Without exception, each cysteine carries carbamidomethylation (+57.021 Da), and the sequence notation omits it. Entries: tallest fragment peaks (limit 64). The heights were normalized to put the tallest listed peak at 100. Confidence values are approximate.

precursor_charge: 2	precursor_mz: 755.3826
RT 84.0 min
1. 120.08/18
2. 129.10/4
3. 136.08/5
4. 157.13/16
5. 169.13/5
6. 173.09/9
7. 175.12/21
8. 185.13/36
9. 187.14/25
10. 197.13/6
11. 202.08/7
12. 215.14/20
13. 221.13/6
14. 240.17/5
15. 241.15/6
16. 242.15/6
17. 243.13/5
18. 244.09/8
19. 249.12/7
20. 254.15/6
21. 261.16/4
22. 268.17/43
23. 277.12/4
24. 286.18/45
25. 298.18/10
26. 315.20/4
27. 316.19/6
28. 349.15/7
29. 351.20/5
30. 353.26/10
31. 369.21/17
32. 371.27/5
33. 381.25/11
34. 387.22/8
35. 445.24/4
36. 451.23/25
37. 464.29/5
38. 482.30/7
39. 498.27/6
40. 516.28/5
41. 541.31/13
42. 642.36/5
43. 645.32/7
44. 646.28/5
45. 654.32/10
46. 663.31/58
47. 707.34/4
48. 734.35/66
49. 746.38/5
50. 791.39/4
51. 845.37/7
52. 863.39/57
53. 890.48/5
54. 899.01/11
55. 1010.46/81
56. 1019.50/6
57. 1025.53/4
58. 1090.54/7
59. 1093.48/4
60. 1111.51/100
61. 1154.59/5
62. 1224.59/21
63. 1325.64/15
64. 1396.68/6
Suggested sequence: no peptide assigned

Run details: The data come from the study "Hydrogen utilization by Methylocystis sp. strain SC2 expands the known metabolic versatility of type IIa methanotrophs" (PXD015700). Material from Methylocystis hydrogenophila was analysed. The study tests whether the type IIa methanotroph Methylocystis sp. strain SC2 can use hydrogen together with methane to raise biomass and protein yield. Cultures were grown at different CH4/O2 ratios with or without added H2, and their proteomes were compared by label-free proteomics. Conditions of this sample: strain: SC2; material: cells. Digestion protease: trypsin. Instrument: Q Exactive.